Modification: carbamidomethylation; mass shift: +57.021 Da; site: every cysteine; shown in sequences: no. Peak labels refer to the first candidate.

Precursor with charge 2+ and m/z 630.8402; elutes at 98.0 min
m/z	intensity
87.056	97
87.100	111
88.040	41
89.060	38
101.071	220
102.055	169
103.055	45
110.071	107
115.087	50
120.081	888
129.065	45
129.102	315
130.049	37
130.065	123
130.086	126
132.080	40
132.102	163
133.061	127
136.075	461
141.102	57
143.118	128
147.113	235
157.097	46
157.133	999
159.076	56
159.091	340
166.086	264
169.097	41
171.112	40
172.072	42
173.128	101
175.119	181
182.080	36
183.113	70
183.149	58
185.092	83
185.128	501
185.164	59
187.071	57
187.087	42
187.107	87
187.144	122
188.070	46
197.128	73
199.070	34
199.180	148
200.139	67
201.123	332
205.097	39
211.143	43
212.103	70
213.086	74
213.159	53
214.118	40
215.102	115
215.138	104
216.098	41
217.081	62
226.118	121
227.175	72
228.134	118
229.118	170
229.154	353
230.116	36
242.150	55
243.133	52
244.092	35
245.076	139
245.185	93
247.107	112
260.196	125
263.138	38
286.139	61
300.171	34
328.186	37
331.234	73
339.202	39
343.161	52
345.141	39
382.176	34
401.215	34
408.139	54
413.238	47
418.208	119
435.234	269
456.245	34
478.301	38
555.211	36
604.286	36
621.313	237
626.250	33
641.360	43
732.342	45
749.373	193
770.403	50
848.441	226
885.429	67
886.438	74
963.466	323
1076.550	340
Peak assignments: 175.119 [y1], 435.234 [y3], 621.313 [y4], 749.373 [y5], 848.441 [y6], 963.466 [y7], 1076.550 [y8], 185.128 [b2], 413.238 [b4], 418.208 [y3-NH3], 604.286 [y4-NH3], 732.342 [y5-NH3], 157.133 [a2], 328.186 [int(LDV)], 343.161 [int(DVQ)], 456.245 [int(LDVQ)], 88.040 [immonium D], 101.071 [immonium Q], 136.075 [immonium Y], 159.091 [immonium W]
Rank 1: AILDVQWPYR (confidence 0.99)
PTMs: none
Elemental formula: C60H89N15O15
Error: -0.3 ppm
Intensity explained: 38%
Species: Danio rerio
Order not shown by the fragments: A1-I2, P8-Y9

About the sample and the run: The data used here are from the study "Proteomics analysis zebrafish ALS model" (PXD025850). Organism(s): Danio rerio. Recorded for this sample: material: whole larvae; time: 6 days post fertilization. Protease: trypsin. The data come from Q Exactive.